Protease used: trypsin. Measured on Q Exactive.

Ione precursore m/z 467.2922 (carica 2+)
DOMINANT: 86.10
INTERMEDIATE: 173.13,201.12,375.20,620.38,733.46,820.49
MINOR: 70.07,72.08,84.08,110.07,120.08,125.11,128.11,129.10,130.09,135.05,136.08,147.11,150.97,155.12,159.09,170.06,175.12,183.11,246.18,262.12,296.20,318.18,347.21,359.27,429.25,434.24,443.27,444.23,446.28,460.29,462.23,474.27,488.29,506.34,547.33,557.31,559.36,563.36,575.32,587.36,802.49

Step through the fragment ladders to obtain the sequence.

The neutral mass calculated from the precursor m/z 467.2922 and charge 2+ is 932.570 Da.

y series, read from the C-terminus, starting from water plus a proton (19.018):
y1 147.11: +128.09 = K
y2 246.18: +99.07 = V
y3 359.27: +113.09 = L/I
y4 506.34: +147.07 = F
y5 563.36: +57.02 = G
y6 620.38: +57.02 = G
y7 733.46: +113.08 = L/I
y8 820.49: +87.03 = S
From the final y ion to the whole peptide (MH+): 113.09 = L/I

b ladder as read from the N-terminus, with a proton (1.007) as the base:
b2 201.12: +200.11 = maybe L/I + S, or T + V; order not shown
b? 575.32: +374.20 = a gap that this step does not resolve
What remains between the final b ion and the whole peptide (MH+, less water)? 340.25 = a gap that this step does not resolve

Sequence matched: LSLGGFLVK (theoretical mass 932.570 Da). The ladders do not distinguish L from I.

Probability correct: 99%
Peak identities: immonium L/I = 86.10, a_2 = 173.13, y_6 = 620.38, b_2 = 201.12, y_7 = 733.46, internal LGGF = 375.20, y_8 = 820.49, y_2 = 246.18, y_1 = 147.11, internal GGF = 262.12, immonium F = 120.08, y_3 = 359.27, y_1-H2O = 129.10, y_5 = 563.36, b_2-H2O = 183.11, b_6-H2O = 557.31, immonium V = 72.08, y_1-NH3 = 130.09, immonium K-NH3 = 84.08, internal GFL = 318.18, b_3-H2O = 296.20, y_8-H2O = 802.49, y_4 = 506.34, a_6 = 547.33, b_6 = 575.32